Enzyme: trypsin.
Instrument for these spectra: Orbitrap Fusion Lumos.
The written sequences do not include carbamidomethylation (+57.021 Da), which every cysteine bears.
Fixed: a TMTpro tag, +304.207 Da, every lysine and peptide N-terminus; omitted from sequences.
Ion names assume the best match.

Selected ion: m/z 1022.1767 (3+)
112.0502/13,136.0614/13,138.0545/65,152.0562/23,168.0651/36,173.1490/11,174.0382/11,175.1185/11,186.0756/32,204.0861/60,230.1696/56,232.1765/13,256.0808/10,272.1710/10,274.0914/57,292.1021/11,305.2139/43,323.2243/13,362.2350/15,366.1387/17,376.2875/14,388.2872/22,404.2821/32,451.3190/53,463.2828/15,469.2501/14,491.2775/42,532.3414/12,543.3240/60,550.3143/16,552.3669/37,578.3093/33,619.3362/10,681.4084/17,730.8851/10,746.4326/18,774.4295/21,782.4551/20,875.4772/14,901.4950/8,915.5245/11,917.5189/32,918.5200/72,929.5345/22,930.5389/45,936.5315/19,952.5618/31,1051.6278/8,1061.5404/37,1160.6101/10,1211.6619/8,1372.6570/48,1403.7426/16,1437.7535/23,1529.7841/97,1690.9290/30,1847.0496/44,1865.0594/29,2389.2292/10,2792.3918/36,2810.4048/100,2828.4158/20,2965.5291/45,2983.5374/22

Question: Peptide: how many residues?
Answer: 23 residues long.

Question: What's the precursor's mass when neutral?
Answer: First m/z − 1.00728, then × 3: 3063.508 Da.

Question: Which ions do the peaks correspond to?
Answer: 451.3190 is y1; 552.3669 is y2; 681.4084 is y3; 782.4551 is y4; 952.5618 is y6; 1051.6278 is y7; 1211.6619 is y8; 1437.7535 is y10; 362.2350 is b1; 491.2775 is b2; 578.3093 is b3; 774.4295 is b5; 875.4772 is b6; 1061.5404 is b8; 1160.6101 is b9; 1403.7426 is b11; 730.8851 is b12^2+; 2389.2292 is y20-H3PO4; 1529.7841 is b13-H3PO4; 463.2828 is a2; 550.3143 is a3; 746.4326 is a5; 305.2139 is cleaved tag

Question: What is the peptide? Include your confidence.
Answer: GESPVTADVSRGS[Phospho]PECVGLTETK
Reliability: very high
Also possible: none found